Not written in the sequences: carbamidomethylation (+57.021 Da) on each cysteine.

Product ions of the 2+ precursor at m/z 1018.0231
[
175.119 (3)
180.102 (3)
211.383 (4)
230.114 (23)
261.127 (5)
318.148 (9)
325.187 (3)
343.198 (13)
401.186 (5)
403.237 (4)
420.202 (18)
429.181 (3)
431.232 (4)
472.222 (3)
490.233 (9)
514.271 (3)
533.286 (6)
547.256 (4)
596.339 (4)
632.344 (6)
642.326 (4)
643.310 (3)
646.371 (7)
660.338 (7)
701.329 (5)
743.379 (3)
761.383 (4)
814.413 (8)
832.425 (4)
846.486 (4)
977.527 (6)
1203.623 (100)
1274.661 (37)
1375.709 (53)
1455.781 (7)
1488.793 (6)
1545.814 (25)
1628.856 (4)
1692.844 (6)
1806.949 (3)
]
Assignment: TQLM[Oxidation]GLTAPEMTVLIGGMR - 0.99
Mods: oxidation on M4
Elemental formula: C86H151N23O27S3
Intensity explained: 92%
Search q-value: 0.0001
Order not shown by the fragments: T1-Q2, P9-E10, T12-V13, G16-M18
Annotated peaks: 175.119 y1 | 420.202 y4 | 533.286 y5 | 646.371 y6 | 846.486 y8 | 977.527 y9 | 1203.623 y11 | 1274.661 y12 | 1375.709 y13 | 1488.793 y14 | 1545.814 y15 | 1692.844 y16 | 230.114 b2 | 343.198 b3 | 490.233 b4 | 547.256 b5 | 660.338 b6 | 761.383 b7 | 832.425 b8 | 1628.856 y16-64 | 325.187 b3-18 | 472.222 b4-18 | 596.339 b6-64 | 642.326 b6-18 | 643.310 b6-17 | 743.379 b7-18 | 814.413 b8-18 | 632.344 a6 | 261.127 internal-LM[Oxidation] | 318.148 internal-LM[Oxidation]G | 429.181 internal-APEM | 431.232 internal-LM[Oxidation]GL

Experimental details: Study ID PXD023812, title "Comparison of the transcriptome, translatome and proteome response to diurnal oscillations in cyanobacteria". Organism(s): Synechocystis sp. PCC 6803 substr. GT-I. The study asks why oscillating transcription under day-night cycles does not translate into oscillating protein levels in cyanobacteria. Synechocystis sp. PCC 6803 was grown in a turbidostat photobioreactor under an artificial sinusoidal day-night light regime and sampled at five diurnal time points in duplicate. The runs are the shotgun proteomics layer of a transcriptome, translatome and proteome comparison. The digest was prepared with trypsin. The spectra come from Q Exactive HF, and fragmentation was by HCD.